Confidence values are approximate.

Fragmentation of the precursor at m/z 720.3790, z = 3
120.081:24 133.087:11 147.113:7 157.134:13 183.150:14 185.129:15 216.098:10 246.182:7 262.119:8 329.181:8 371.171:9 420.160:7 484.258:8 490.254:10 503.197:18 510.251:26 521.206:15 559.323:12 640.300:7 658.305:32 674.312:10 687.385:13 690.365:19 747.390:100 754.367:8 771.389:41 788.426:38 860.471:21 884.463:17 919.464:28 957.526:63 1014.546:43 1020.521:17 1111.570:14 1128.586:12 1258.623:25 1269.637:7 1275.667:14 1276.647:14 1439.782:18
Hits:
- IAEESQLIFNGPIGSLDEVK [confident, 99%]
PTMs: none | Theoretical neutral mass: 2158.1158 Da | Error: -0.3 ppm | Cleavages seen: 13 of 19 | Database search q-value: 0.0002 | Source protein: U3 small nucleolar RNA-interacting protein 2 (LOC113492116, A0A7E5VAB7) | Protein positions: 297-316 | Species: Trichoplusia ni | Observed mass: 2158.115 Da
Fragment matches:
120.081 → imm. F
147.113 → y1
157.134 → a2
185.129 → b2
216.098 → internal SQ
246.182 → y2
262.119 → internal FN
329.181 → internal SQL
490.254 → y4
640.300 → b6-H2O
658.305 → b6
690.365 → y6
747.390 → y7
754.367 → b7-NH3
771.389 → b7
860.471 → y8
957.526 → y9
1014.546 → y10
1111.570 → y11-NH3
1128.586 → y11
1258.623 → y12-NH3
1275.667 → y12

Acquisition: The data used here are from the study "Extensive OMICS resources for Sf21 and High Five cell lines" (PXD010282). Species in the dataset: Spodoptera frugiperda and Trichoplusia ni. The sample: strain: High Five; material: cells; extract: tryptic peptides, high pH reversed-phase prefractionated; method: MaxQuant Andromeda peak list, HCD FTMS. The digestion used trypsin. Multiply charged fragments may be listed at their singly charged m/z, since the data were charge-deconvoluted.